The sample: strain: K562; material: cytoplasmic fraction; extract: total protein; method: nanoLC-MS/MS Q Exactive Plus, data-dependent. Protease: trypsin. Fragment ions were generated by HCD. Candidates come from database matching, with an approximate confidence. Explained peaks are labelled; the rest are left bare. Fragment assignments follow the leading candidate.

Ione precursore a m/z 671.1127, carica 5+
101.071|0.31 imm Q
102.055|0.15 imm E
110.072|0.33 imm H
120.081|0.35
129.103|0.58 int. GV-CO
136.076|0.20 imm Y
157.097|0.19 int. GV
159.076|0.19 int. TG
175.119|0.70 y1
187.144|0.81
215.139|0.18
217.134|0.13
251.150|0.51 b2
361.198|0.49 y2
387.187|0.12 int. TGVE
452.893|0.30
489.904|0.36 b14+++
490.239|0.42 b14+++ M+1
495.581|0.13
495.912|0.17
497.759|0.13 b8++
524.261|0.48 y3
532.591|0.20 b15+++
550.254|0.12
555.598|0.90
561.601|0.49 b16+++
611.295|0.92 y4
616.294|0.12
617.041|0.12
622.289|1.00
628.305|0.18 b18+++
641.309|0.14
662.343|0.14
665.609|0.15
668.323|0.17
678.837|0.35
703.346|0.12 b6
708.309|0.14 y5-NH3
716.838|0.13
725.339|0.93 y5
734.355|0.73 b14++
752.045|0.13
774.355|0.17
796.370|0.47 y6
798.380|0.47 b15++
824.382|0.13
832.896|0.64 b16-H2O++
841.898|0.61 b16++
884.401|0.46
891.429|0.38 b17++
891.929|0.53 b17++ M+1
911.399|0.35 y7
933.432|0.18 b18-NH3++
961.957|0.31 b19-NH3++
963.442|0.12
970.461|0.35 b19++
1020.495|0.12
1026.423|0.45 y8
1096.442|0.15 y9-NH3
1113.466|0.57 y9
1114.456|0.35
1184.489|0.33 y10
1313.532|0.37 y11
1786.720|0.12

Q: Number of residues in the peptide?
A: The peptide has 31 residues.

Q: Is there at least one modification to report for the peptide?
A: No, none to report.

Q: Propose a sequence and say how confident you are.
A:
1. LHSHDIKYGSGSGQQSVTGVEASDDANSYWR | near certain, 99%

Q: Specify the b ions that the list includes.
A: b2, b6, b8, b14, b15, b16, b17, b18 and b19.

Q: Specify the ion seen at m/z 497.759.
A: Ion: b8++. m/z: 497.759. Corresponds to the first 8 residues (LHSHDIKY), charge 2+.

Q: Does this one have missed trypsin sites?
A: Missed after K7; count 1.

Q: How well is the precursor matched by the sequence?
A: +2.5 ppm, based on a calculated m/z of 671.1110.